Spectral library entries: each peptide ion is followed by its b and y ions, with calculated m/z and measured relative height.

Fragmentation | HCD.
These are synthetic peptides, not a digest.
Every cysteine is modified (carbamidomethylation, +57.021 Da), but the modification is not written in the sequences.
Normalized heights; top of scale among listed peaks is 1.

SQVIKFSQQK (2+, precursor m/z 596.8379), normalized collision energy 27
147.113|0.12 <y1>
216.098|1.00 <b2>
275.171|0.09 <y2>
315.166|0.75 <b3>
383.216|0.03 <y6^2>
403.230|0.02 <y3>
428.250|0.18 <b4>
439.758|0.05 <y7^2>
459.756|0.01 <b8^2>
489.293|0.37 <y8^2>
490.262|0.15 <y4>
523.785|0.01 <b9^2>
553.322|0.08 <y9^2>
556.345|0.02 <b5>
637.330|0.46 <y5>
703.414|0.11 <b6>
765.425|0.55 <y6>
790.446|0.04 <b7>
878.509|0.69 <y7>
918.504|0.08 <b8>
977.578|0.53 <y8>
1046.563|0.10 <b9>

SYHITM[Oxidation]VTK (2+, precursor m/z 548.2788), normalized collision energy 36
147.113|0.36 <y1>
248.160|0.48 <y2>
251.103|0.06 <b2>
347.229|0.15 <y3>
375.168|0.05 <b6^2>
388.162|1.00 <b3>
423.231|0.78 <y7^2>
475.226|0.01 <b8^2>
494.264|0.10 <y4>
501.246|0.19 <b4>
504.763|0.06 <y8^2>
595.312|0.53 <y5>
602.293|0.13 <b5>
708.396|0.46 <y6>
749.329|0.12 <b6>
845.455|0.17 <y7>
848.397|0.05 <b7>

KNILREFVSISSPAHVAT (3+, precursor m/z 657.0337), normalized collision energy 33
120.066|0.15 <y1>
191.103|0.09 <y2>
243.145|0.08 <b2>
298.164|0.05 <y6^2>
341.680|0.03 <y7^2>
356.229|0.06 <b3>
377.732|0.06 <b6^2>
427.230|0.28 <y4>
451.266|0.23 <b7^2>
498.267|0.03 <y5>
500.801|0.31 <b8^2>
544.317|0.49 <b9^2>
595.320|0.38 <y6>
600.859|0.20 <b10^2>
625.414|0.03 <b5>
644.375|0.16 <b11^2>
682.352|0.18 <y7>
687.891|0.32 <b12^2>
736.417|0.17 <b13^2>
769.384|0.39 <y8>
771.936|1.00 <b14^2>
840.465|0.18 <b15^2>
863.978|0.06 <y16^2>
882.468|0.09 <y9>
901.525|0.25 <b7>
920.999|0.17 <y17^2>
969.500|0.22 <y10>
1000.594|0.19 <b8>
1087.626|0.22 <b9>
1200.710|0.07 <b10>
1287.742|0.05 <b11>
1374.774|0.04 <b12>

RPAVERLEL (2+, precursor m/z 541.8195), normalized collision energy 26
132.102|0.11 <y1>
254.161|0.14 <b2>
261.145|0.06 <y2>
355.209|0.18 <b6^2>
411.751|0.08 <b7^2>
463.769|0.13 <y8^2>
476.272|0.58 <b8^2>
530.330|0.17 <y4>
553.309|0.16 <b5>
829.478|0.17 <y7>
926.531|1.00 <y8>

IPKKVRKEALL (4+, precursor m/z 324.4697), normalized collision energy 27
132.102|0.33 <y1>
211.144|0.02 <b2>
350.898|0.26 <b9^3>
388.592|0.06 <b10^3>
394.596|0.53 <y10^3>
414.769|0.02 <y7^2>
478.816|0.11 <y8^2>
490.324|0.03 <b8^2>
525.843|1.00 <b9^2>
542.864|0.16 <y9^2>

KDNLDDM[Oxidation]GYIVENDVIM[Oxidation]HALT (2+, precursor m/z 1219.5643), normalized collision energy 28
244.129|0.05 <b2>
358.172|0.04 <b3>
441.246|0.30 <y4>
471.256|0.05 <b4>
586.283|0.31 <b5>
588.281|0.22 <y5>
701.310|0.34 <b6>
800.433|0.08 <y7>
819.851|0.08 <b14^2>
848.345|0.09 <b7>
905.367|0.07 <b8>
915.460|0.06 <y8>
1029.503|0.13 <y9>
1067.975|0.28 <b18^2>
1068.430|0.26 <b9>
1103.493|0.79 <b19^2>
1158.546|0.18 <y10>
1160.035|1.00 <b20^2>
1181.514|0.17 <b10>
1257.614|0.11 <y11>
1280.583|0.14 <b11>
1370.698|0.08 <y12>
1409.625|0.05 <b12>

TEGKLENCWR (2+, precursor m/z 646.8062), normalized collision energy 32
175.119|0.29 <y1>
231.098|0.22 <b2>
529.298|0.12 <b5>
531.761|0.70 <y8^2>
596.282|0.11 <y9^2>
635.272|0.27 <y4>
764.314|0.60 <y5>
877.398|1.00 <y6>
1062.515|0.46 <y8>

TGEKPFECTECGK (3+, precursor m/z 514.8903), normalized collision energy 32
147.113|0.54 <y1>
159.076|0.36 <b2>
204.134|0.41 <y2>
288.119|0.06 <b3>
330.671|0.04 <b6^2>
364.165|0.76 <y3>
377.647|0.14 <y6^2>
395.193|0.14 <b7^2>
416.214|0.09 <b4>
475.208|0.22 <b8^2>
493.208|0.45 <y4>
564.228|0.46 <y9^2>
594.255|1.00 <y5>
628.276|0.32 <y10^2>
660.335|0.26 <b6>
692.797|0.13 <y11^2>
721.308|0.58 <y12^2>
754.286|0.65 <y6>
789.378|0.21 <b7>
883.328|0.24 <y7>
1030.397|0.12 <y8>
1127.450|0.58 <y9>

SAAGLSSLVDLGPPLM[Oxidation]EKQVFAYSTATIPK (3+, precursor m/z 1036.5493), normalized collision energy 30
147.113|0.09 <y1>
159.076|0.22 <b2>
230.114|0.05 <b3>
244.166|1.00 <y2>
287.135|0.39 <b4>
357.250|0.08 <y3>
400.219|0.26 <b5>
487.251|0.05 <b6>
717.414|0.08 <y7>
901.463|0.07 <b10>
951.515|0.20 <y9>
1014.547|0.07 <b11>
1019.040|0.74 <y18^2>
1047.551|0.51 <y19^2>
1098.583|0.20 <y10>
1104.093|0.18 <y20^2>
1161.606|0.22 <y21^2>
1211.140|0.25 <y22^2>
1311.198|0.06 <y24^2>
1354.714|0.17 <y25^2>

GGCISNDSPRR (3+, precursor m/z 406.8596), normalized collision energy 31
115.050|0.06 <b2>
175.119|0.09 <y1>
214.640|0.01 <y3^2>
258.156|0.37 <y4^2>
275.081|0.20 <b3>
315.670|0.03 <y5^2>
372.691|0.07 <y6^2>
416.207|1.00 <y7^2>
428.273|0.02 <y3>
472.749|0.51 <y8^2>
515.305|0.04 <y4>
552.764|0.13 <y9^2>
831.407|0.02 <y7>